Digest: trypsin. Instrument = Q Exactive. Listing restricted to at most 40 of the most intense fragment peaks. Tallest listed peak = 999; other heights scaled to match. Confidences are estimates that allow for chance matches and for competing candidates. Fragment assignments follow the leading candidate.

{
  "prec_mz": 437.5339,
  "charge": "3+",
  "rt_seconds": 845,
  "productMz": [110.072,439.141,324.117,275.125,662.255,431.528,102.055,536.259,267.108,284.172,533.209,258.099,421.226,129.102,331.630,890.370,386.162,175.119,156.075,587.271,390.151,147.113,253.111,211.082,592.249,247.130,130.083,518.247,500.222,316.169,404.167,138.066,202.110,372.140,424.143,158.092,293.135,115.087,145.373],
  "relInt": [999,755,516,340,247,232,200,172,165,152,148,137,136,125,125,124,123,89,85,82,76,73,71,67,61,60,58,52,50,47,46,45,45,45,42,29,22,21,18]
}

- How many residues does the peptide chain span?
  Residue count: 10.

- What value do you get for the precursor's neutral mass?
  Result 1309.580 Da; calc: (m/z − 1.00728) × 3.

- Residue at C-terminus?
  Lysine (K).

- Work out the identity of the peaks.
  147.11: y1 +K, 284.17: y2 +H, 421.23: y3 +H, 536.26: y4 +D, 587.27: y9 2+, 275.13: b2 +HH, 138.07: b2 2+, 404.17: b3 +E, 533.21: b4 +E, 267.11: b4 2+, 662.26: b5 +E, 331.63: b5 2+, 890.37: b7 +ID, 129.10: y1-H2O, 518.25: y4-H2O, 316.17: y5-H2O 2+, 386.16: b3-H2O, 247.13: a2, 431.53: p-H2O 3+, 390.15: int. DHH, 102.06: imm. E, 110.07: imm. H

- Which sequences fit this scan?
  HHEEEIDHHK
Confidence: 99%
Other candidates: none close

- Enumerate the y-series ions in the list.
  y1, y2, y3, y4 and y9.

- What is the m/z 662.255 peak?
  m/z 662.255 corresponds to b5, i.e. the first 5 residues (HHEEE), charge 1+.

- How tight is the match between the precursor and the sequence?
  theoretical_mz=437.5339; error=-0.1 ppm.